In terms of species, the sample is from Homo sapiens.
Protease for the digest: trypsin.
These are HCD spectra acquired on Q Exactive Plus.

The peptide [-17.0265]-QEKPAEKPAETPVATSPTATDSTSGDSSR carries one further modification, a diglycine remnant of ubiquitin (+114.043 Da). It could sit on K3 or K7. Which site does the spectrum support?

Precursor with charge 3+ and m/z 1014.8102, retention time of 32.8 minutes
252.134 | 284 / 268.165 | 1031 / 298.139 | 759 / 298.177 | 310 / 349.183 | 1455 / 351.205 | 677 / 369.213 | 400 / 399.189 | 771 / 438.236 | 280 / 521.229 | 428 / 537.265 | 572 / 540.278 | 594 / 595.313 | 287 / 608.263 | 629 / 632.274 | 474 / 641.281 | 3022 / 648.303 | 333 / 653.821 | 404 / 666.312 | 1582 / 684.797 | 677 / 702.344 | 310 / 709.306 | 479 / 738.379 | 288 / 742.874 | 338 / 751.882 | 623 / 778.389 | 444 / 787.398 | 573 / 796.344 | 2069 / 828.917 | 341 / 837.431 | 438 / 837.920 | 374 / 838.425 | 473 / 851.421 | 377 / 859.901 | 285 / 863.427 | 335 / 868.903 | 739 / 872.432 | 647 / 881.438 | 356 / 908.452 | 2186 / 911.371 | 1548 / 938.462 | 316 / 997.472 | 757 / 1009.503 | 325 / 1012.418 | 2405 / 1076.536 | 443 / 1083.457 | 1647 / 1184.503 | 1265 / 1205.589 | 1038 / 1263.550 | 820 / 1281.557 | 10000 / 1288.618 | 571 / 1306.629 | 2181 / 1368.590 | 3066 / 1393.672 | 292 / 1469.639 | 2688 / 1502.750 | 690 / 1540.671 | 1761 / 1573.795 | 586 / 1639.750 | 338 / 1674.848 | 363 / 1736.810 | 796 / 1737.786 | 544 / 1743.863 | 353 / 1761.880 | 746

A modification at K7 accounts for b5 at 537.265 and b6 at 666.312, whereas one at K3 does not. The modification is placed on K7, which gives [-17.0265]-QEKPAEK[+114.0429]PAETPVATSPTATDSTSGDSSR.

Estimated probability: 99%
Annotation: 349.183 y3, 521.229 y5, 608.263 y6, 709.306 y7, 796.344 y8, 911.371 y9, 1012.418 y10, 1083.457 y11, 1184.503 y12, 1281.557 y13, 641.281 y13++, 1368.590 y14, 684.797 y14++, 1469.639 y15, 1540.671 y16, 1639.750 y17, 1736.810 y18, 868.903 y18++, 537.265 b5, 666.312 b6, 908.452 b7, 1076.536 b9, 1205.589 b10, 1306.629 b11, 653.821 b11++, 702.344 b12++, 1502.750 b13, 751.882 b13++, 1573.795 b14, 787.398 b14++, 1674.848 b15, 837.920 b15++, 1761.880 b16, 881.438 b16++, 1263.550 y13-H2O, 632.274 y13-H2O++, 859.901 y18-H2O++, 648.303 b6-H2O, 1288.618 b11-H2O, 742.874 b13-H2O++, 778.389 b14-H2O++, 828.917 b15-H2O++, 1743.863 b16-H2O, 872.432 b16-H2O++, 268.165 internal PVA, 298.139 internal PAE, 298.177 internal TPV, 369.213 internal TPVA, 399.189 internal PAET, 540.278 internal PAEK[+114.0429], 595.313 internal PAETPV, 838.425 b15++ iso1